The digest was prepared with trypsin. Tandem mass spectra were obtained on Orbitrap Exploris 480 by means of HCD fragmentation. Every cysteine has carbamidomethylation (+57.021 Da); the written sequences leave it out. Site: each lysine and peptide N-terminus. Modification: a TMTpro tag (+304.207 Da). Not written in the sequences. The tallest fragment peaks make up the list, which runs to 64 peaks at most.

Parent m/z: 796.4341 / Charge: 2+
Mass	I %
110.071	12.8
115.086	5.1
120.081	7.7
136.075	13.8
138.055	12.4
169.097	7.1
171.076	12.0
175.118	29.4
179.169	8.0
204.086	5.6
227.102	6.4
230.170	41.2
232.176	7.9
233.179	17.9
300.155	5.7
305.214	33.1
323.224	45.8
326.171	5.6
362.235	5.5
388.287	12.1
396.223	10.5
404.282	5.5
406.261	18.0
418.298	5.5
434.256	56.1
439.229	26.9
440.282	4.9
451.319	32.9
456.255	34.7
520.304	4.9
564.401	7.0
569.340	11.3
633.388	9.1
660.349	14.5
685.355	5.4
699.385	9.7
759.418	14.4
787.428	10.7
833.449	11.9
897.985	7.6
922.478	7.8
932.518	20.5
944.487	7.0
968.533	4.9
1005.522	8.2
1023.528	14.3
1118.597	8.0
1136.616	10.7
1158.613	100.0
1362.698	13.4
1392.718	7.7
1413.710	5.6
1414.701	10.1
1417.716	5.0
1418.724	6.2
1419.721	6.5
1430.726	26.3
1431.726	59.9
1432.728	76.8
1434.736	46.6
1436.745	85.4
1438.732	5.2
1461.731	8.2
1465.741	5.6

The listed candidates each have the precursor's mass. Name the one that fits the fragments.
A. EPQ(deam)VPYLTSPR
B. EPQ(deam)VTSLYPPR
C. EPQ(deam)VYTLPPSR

Candidate C, EPQ(deam)VYTLPPSR. Tally of matched b and y ions: 7 for A, 7 for B and 12 for C.

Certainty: very high
Identified fragments: 175.118 [y1]; 456.255 [y4]; 569.340 [y5]; 833.449 [y7]; 932.518 [y8]; 1158.613 [y10]; 434.256 [b1]; 660.349 [b3]; 759.418 [b4]; 922.478 [b5]; 1023.528 [b6]; 1136.616 [b7]; 439.229 [y4-NH3]; 1005.522 [b6-H2O]; 1118.597 [b7-H2O]; 406.261 [a1]; 787.428 [parent-H2O++]; 326.171 [internal-PQ(deam)V]; 136.075 [imm Y]; 305.214 [cleaved tag]